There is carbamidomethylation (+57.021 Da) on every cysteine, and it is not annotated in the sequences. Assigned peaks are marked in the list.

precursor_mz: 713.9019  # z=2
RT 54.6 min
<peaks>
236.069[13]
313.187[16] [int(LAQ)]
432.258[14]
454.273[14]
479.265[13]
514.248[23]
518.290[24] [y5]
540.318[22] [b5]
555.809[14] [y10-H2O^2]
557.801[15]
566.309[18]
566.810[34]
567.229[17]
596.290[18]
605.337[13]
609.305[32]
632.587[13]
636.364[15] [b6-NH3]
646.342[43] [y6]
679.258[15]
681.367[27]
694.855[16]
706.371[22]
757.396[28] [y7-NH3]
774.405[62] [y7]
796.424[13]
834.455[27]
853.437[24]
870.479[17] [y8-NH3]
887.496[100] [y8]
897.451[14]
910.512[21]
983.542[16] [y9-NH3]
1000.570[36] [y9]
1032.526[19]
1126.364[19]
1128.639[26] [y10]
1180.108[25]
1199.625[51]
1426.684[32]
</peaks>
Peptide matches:
- NLAQLIQQGTVNK [very high, 99%]
Modified residues: none
Theoretical neutral mass: 1425.7940 Da
Precursor error: -3.3 ppm

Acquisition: The digestion used trypsin. Instrument used: timsTOF Pro.